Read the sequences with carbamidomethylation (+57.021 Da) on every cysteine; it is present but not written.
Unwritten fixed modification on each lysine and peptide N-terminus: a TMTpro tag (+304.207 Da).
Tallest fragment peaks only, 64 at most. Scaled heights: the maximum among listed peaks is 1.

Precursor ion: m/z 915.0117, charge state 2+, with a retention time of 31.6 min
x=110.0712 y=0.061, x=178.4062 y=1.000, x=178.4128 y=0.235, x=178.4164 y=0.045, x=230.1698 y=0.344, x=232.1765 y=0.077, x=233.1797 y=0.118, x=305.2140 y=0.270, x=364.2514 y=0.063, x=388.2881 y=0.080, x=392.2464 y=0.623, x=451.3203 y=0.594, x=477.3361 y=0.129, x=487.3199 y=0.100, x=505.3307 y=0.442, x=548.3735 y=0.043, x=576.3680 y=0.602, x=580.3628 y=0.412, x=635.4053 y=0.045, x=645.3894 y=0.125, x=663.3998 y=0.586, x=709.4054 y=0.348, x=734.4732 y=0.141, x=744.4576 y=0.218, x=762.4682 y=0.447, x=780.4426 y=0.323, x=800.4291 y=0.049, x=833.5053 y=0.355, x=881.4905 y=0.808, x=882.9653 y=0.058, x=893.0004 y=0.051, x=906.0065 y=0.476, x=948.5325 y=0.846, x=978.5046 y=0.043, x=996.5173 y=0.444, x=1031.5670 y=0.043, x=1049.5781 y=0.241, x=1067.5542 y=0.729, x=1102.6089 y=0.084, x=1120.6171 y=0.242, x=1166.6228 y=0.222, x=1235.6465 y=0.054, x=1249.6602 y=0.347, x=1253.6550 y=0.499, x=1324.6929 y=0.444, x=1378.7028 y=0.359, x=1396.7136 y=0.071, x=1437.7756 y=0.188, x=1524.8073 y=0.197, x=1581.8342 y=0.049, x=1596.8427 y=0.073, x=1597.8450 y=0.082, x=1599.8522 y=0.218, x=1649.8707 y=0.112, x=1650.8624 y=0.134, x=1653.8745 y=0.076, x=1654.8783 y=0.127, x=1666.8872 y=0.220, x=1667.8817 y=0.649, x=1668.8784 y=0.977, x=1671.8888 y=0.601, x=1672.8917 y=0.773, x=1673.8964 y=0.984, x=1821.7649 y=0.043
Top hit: SIASVADTAEEK (prob. 99%)
PTMs: only the fixed ones | Monoisotopic mass: 1828.0075 Da | Precursor error: +0.7 ppm | Matched intensity: 61% | Protein match: Importin-5 (IPO5, O00410) | Protein positions: 515-526 | Species: Homo sapiens | Neutral mass: 1828.009 Da
Assigned peaks: 305.2140 = intact tag | 364.2514 = a1 | 392.2464 = b1 | 451.3203 = y1 | 477.3361 = a2 | 487.3199 = b2-H2O | 505.3307 = b2 | 548.3735 = a3 | 576.3680 = b3 | 580.3628 = y2 | 635.4053 = a4 | 645.3894 = b4-H2O | 663.3998 = b4 | 709.4054 = y3 | 734.4732 = a5 | 744.4576 = b5-H2O | 762.4682 = b5 | 780.4426 = y4 | 833.5053 = b6 | 881.4905 = y5 | 906.0065 = prec-H2O++ | 948.5325 = b7 | 978.5046 = y6-H2O | 996.5173 = y6 | 1031.5670 = b8-H2O | 1049.5781 = b8 | 1067.5542 = y7 | 1102.6089 = b9-H2O | 1120.6171 = b9 | 1166.6228 = y8 | 1235.6465 = y9-H2O | 1249.6602 = b10 | 1253.6550 = y9 | 1324.6929 = y10 | 1378.7028 = b11 | 1437.7756 = y11

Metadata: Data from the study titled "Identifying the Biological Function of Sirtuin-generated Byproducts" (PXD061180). Taxonomy: Homo sapiens. Recorded for this sample: strain: HCT116; material: cell lysate; extract: soluble fraction after 48-58 °C heat gradient; multiplexed treatments: water control, O-acetyl-ADP-ribose, ADP-ribose, nicotinamide, NAD, AMP (1 mM each). Proteins were proteolysed with trypsin. Acquisition: HCD on Orbitrap Fusion Lumos.